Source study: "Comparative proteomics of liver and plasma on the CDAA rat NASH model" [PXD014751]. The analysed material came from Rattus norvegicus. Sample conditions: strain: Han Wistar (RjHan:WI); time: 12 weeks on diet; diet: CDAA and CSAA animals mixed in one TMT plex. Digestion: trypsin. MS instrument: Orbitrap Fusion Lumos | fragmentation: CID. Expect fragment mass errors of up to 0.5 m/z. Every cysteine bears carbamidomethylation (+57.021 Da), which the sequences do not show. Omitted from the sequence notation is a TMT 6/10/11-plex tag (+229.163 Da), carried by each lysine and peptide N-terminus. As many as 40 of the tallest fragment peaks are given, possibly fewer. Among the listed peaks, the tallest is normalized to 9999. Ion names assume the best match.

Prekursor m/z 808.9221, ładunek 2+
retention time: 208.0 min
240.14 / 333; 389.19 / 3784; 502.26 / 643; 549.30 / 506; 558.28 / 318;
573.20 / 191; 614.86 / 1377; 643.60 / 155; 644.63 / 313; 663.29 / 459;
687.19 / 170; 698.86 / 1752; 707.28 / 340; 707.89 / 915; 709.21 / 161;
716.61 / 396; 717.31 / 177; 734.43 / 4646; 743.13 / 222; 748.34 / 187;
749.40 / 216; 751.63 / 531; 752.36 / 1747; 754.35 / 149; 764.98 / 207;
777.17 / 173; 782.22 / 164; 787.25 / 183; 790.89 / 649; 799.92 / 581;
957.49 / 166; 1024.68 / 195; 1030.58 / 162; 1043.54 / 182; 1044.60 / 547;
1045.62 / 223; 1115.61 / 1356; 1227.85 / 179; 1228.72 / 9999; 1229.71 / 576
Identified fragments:
389.19,y4
502.26,y5
957.49,b6
1044.60,b7
1115.61,b8
1228.72,b9
799.92,precursor-H2O++
1045.62,b7 M+1
1229.71,b9 M+1
Ranked matches: {"ILEDQESALPAAM": "90%"}
Modified residues: only the fixed ones
Monoisotopic mass: 1615.8330 Da
Matched intensity: 51%
Bond coverage: 4 of 12